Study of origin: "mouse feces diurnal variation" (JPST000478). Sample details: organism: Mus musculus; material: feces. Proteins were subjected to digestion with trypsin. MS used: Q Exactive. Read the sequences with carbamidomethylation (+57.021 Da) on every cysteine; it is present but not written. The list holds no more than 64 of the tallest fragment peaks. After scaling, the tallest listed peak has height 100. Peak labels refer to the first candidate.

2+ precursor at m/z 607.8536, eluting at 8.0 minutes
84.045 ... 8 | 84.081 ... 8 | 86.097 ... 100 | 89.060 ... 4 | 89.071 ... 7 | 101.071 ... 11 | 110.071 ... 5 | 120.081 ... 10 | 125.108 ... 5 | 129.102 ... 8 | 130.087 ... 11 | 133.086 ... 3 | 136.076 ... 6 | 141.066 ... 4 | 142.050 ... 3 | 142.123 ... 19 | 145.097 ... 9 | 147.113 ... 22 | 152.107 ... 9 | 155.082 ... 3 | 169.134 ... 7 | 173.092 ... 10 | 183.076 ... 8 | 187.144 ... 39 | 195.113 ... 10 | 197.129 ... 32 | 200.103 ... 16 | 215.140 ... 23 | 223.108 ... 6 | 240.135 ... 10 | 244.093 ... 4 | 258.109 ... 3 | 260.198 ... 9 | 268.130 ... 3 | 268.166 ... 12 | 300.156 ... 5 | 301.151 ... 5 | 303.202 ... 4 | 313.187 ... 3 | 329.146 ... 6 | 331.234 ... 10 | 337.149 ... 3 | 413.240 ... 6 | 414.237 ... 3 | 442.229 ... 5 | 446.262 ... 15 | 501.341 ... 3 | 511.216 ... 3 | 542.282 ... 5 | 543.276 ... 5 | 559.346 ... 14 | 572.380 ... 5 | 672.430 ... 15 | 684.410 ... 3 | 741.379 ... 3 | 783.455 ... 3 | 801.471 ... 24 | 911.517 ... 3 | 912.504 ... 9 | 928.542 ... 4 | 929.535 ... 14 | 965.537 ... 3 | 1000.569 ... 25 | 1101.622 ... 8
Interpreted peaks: 84.045 [immonium E-H2O], 84.081 [immonium K-NH3], 86.097 [immonium L/I], 101.071 [immonium Q], 129.102 [y1-H2O], 130.087 [y1-NH3], 145.097 [internal TA-CO], 147.113 [y1], 155.082 [internal TA-H2O], 173.092 [internal TA], 187.144 [a2], 197.129 [b2-H2O], 200.103 [internal AQ], 215.140 [b2], 258.109 [internal QE], 260.198 [y2], 268.166 [b3-H2O], 300.156 [internal IDA], 301.151 [internal TAQ], 329.146 [internal AQE], 331.234 [y3], 413.240 [internal LIDA], 414.237 [b4], 442.229 [internal AQEL], 446.262 [y4], 543.276 [b5], 559.346 [y5], 672.430 [y6], 783.455 [y7-H2O], 801.471 [y7], 911.517 [y8-H2O], 912.504 [y8-NH3], 929.535 [y8], 1000.569 [y9], 1101.622 [y10]
Potential peptides:
#1 LTAQELIDAIK (confidence 0.99)
PTMs: none; Calculated mass: 1213.6918 Da; Precursor mass error: +0.7 ppm; Share of listed intensity explained: 76%; Precursor neutral mass: 1213.693 Da